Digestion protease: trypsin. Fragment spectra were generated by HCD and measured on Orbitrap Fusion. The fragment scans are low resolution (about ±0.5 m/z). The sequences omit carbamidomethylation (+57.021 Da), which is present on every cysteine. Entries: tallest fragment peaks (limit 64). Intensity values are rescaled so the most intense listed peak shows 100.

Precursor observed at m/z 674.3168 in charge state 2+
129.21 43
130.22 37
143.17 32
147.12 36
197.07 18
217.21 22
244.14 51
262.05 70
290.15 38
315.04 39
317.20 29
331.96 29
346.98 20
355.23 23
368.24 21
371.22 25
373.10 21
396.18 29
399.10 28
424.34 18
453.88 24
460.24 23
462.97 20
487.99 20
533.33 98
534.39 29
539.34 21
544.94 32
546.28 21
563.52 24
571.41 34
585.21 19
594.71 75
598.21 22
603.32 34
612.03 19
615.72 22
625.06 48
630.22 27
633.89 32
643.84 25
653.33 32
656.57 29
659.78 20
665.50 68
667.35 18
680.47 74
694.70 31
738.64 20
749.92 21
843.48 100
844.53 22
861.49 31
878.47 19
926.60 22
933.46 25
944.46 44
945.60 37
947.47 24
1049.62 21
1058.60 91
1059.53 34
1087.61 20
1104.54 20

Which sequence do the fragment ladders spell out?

Charge 2+ and m/z 674.3168 put the neutral mass of the precursor at 1346.619 Da.

In the y series, reading runs from the C-terminus and begins at water plus a proton (19.018):
y1 147.12: +128.10 = K/Q
y3 317.20: +170.08 = a gap that could be A + V, or G + L/I
y5 533.33: +216.13 = a gap that could be D + T, or E + S
y6 680.47: +147.14 = F
y7 843.48: +163.01 = Y
y8 944.46: +100.98 = T
y9 1058.60: +114.14 = N
The gap from the last y ion to the whole peptide (MH+) is 289.03, which corresponds to a gap that could be C(+57.02) + E

The b-ion series, read from the N-terminus, with a start of 1.007 (one proton):
b2 143.17: +142.16 = maybe A + A
b3 290.15: +146.98 = maybe F, or M(+15.99)

From these steps alone: (142.16 Da)(146.98 Da)NTYF(216.13 Da)(170.08 Da)(K/Q).

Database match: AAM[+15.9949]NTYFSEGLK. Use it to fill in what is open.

142.16: AA, 142.074 by calculation
146.98: M[+15.9949], 147.035 by calculation
216.13: SE, 216.075 by calculation
170.08: GL, 170.106 by calculation
Its calculated mass is 1346.618 Da, and the precursor gives 1346.619.

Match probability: 99%
Assigned peaks:
m/z 129.21: y1-H2O
m/z 143.17: b2
m/z 147.12: y1
m/z 262.05: a3
m/z 290.15: b3
m/z 317.20: y3
m/z 533.33: y5
m/z 534.39: y5 13C
m/z 603.32: y10++
m/z 665.50: precursor-H2O++
m/z 680.47: y6
m/z 843.48: y7
m/z 844.53: y7 13C
m/z 944.46: y8
m/z 1058.60: y9
m/z 1059.53: y9 13C